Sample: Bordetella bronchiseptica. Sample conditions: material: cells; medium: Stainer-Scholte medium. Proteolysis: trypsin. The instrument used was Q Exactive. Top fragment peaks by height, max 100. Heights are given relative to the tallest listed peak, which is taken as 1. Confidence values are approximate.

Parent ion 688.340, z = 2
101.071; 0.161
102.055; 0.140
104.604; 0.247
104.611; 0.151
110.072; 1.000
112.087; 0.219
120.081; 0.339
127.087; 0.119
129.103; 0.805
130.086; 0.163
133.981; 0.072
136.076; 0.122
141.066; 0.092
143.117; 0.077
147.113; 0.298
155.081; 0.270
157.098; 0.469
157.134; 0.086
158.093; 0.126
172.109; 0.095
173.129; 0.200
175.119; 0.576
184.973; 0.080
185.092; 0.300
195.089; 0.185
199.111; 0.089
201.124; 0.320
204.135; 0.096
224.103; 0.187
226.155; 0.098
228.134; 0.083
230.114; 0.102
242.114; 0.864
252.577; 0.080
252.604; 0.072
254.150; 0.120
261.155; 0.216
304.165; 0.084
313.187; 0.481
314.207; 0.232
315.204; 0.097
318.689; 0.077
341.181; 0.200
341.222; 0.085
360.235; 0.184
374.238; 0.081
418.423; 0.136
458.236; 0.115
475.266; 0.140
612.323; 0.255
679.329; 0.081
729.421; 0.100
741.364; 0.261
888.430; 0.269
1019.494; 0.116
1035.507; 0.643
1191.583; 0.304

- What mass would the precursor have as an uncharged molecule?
  Taking the proton mass 1.00728 off the m/z and then multiplying by 2 gives 1374.665 Da.

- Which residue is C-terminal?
  Lysine, written K.

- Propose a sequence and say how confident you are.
  1) SPGVFFEHDRGK | 99%

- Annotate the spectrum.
  immonium E (102.055), immonium H (110.072), immonium R-NH3 (112.087), immonium F (120.081), PG-CO internal (127.087), y(1)-H2O (129.103), y(1)-NH3 (130.086), y(1) (147.113), PG internal (155.081), a(2) (157.098), b(2) (185.092), y(2) (204.135), b(3)-H2O (224.103), b(3) (242.114), PGV internal (254.150), GVF internal (304.165), a(4) (313.187), b(4) (341.181), y(3) (360.235), y(4)-NH3 (458.236), y(4) (475.266), y(5) (612.323), parent-H2O++ (679.329), y(6) (741.364), y(7) (888.430), y(8) (1035.507), y(10) (1191.583)

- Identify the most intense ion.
  Peak m/z 110.072 -> immonium H: the immonium ion of histidine.

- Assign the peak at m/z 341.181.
  The identity of the m/z 341.181 peak is b(4): the first 4 residues (SPGV), charge 1+.

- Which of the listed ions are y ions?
  y1, y2, y3, y4, y5, y6, y7, y8 and y10.

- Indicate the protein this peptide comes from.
  DNA-directed RNA polymerase subunit beta (rpoB, Q7WRD9), residues 156 to 167.